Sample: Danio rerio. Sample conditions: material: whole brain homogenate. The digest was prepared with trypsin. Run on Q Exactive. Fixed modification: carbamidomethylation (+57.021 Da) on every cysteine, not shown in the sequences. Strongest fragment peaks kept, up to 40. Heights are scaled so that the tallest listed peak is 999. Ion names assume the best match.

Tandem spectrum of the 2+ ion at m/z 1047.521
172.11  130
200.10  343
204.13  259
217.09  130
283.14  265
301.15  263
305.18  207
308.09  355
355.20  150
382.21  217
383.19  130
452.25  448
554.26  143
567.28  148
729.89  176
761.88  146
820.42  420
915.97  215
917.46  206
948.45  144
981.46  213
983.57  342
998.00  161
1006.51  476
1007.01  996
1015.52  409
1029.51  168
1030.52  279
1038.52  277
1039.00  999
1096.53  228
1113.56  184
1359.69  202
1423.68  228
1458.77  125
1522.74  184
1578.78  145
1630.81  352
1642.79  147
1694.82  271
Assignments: {"y2 +GK": 204.13, "y3 +T": 305.18, "y4 +F": 452.25, "y5 +D": 567.28, "y9": 981.46, "y13": 1423.68, "y14 +V": 1522.74, "y14^2": 761.88, "y16 +GD": 1694.82, "b2 +QA": 200.10, "b3 +T": 301.15, "b11": 1113.56, "b16": 1642.79, "y8-CH4SO": 820.42, "y9-CH4SO": 917.46, "y14-CH4SO": 1458.77, "y14-CH4SO^2": 729.89, "y16-CH4SO": 1630.81, "b3-H2O": 283.14, "b4-H2O": 382.21, "b4-NH3": 383.19, "b6-H2O": 554.26, "b11-NH3": 1096.53, "b16-CH4SO": 1578.78, "a2": 172.11, "precursor-H2O^2": 1038.52, "precursor-NH3^2": 1039.00}
Likeliest peptide: QATVGDVNTARPGM[+15.9949]LDFTGK
Reliability: 0.99
Alternatives: none
Modifications: oxidation on M14
Chemical formula: C88H144N26O31S
Calculated mass: 2093.0212 Da
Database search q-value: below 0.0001
Source protein: Acyl-CoA-binding protein (dbi, Q6P5L2)
Residues: 34-53
Taxon: Danio rerio
Precursor neutral mass: 2093.027 Da
Stretches of unproven order: Q1-A2, G5-D6, N8-R11, P12-L15, G19-K20